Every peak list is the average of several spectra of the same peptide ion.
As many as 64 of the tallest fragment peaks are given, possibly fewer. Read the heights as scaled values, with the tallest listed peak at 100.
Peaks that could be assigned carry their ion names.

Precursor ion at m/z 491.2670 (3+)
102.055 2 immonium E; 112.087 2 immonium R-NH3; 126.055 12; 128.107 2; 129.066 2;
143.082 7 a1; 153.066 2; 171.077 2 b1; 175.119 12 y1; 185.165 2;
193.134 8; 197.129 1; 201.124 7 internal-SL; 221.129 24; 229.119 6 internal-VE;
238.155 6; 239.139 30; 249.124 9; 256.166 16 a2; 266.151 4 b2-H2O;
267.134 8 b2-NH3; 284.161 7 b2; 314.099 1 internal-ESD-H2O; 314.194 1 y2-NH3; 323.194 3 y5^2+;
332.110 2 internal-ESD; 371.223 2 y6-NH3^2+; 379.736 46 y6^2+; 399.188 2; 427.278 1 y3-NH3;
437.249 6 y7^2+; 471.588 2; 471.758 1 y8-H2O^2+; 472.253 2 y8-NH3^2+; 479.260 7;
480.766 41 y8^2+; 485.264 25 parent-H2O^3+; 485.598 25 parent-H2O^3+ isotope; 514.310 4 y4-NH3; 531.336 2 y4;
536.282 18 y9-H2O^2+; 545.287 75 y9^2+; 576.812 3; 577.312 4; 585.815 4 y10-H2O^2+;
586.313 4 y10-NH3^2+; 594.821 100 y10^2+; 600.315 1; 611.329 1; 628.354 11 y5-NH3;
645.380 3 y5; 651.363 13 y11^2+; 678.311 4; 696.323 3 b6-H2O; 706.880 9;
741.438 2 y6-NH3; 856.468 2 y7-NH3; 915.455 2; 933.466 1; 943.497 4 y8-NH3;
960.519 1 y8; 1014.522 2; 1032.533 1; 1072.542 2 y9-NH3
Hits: {"[Acetyl]-QLVESDINSLRR": "high"}
PTMs: acetylation on the N-terminus
Chemical formula: C61H106N20O22
Calculated mass: 1470.7791 Da
Explained intensity: 78%
Species: Homo sapiens
Order taken from the database: S9-R11

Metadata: organism=Homo sapiens. Frag. method: HCD.